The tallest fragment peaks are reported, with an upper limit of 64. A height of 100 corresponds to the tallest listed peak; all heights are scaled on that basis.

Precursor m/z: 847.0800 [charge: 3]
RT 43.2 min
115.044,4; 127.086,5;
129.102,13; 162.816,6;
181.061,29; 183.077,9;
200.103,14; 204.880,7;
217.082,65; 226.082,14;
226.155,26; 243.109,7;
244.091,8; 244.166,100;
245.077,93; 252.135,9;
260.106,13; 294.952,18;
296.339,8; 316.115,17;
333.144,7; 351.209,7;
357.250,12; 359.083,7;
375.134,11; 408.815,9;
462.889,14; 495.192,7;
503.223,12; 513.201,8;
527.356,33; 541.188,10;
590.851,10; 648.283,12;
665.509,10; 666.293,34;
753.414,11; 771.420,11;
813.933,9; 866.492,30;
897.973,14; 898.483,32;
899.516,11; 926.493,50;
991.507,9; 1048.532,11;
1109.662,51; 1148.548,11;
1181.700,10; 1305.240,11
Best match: DEAQNEGPATESEAPLKEDGLLPK selected as M+1 90%
Formula: C107H172N28O43
Theoretical neutral mass: 2537.2133 Da
Intensity explained: 65%
Backbone bonds with an ion: 12 of 23
Protein: Cell cycle and apoptosis regulator protein 2 (CCAR2, Q8N163)
Protein positions: 600-623
Protein's organism: Homo sapiens
Order not shown by the fragments: D1-E2, Q4-E6, P8-A9, T10-E13, P15-L16, E18-D19, G20-L21, P23-K24
Marked peaks:
| m/z | ion |
|---|---|
| 244.166 | y2 |
| 357.250 | y3 |
| 527.356 | y5 |
| 771.420 | y7 |
| 899.516 | y8 |
| 1109.662 | y10 |
| 590.851 | y11^2+ |
| 813.933 | y15^2+ |
| 897.973 | y17^2+ |
| 926.493 | y18^2+ |
| 245.077 | b2 |
| 316.115 | b3 |
| 129.102 | y1-18 |
| 226.155 | y2-18 |
| 753.414 | y7-18 |
| 541.188 | b5-17 |
| 217.082 | a2 |
| 200.103 | internal AQ |
| 226.082 | internal NE-18 |
| 243.109 | internal QN |
| 244.091 | internal NE |
| 898.483 | y17^2+ isotope |

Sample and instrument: Species sampled: Homo sapiens. The sample was digested using trypsin. Fragmented by HCD.